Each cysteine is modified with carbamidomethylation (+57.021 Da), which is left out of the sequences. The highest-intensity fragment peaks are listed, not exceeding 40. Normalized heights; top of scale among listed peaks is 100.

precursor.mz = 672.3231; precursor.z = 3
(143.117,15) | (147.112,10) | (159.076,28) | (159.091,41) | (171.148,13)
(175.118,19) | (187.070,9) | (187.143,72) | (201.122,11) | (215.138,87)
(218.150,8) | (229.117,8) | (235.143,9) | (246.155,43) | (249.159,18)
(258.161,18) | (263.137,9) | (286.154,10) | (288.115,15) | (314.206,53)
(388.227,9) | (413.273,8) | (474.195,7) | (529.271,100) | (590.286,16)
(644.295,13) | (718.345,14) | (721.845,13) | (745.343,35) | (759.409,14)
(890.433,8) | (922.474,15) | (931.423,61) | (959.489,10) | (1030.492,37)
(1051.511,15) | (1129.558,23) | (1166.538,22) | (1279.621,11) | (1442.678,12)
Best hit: TGEWVYLDEYGNRVDKA - confident, 99%
Modified residues: none
Elemental formula: C90H131N23O30
Theoretical neutral mass: 2013.9432 Da
Precursor mass error: +2.1 ppm
Share of listed intensity explained: 22%
Bond coverage: 10 of 16
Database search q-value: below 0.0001
Source protein: Uncharacterized protein (PHATRDRAFT_47473, B7G3H6)
Taxon: Phaeodactylum tricornutum
Peak annotations: W immonium at 159.091, b2 at 159.076, y10 at 1166.538, b3 at 288.115, y8 at 922.474, y9 at 1051.511, y7 at 759.409, y12²⁺ at 721.845, y12 at 1442.678, y11 at 1279.621, y2-NH3 at 201.122, y2 at 218.150, b4 at 474.195
Apparently also in the isolation window: TIVVWTDPADAR, 2+, precursor 672.35. Ions: y1 at 175.118, b2 at 215.138, y2 at 246.155, b3 at 314.206, b4 at 413.273, y5 at 529.271, y6 at 644.295, y7 at 745.343, y8 at 931.423, y9 at 1030.492, y10 at 1129.558

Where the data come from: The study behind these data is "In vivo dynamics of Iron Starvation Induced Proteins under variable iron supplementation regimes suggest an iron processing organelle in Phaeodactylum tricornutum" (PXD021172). The sample was taken from Phaeodactylum tricornutum. The protease here was trypsin. Note that the instrument was Q Exactive Plus.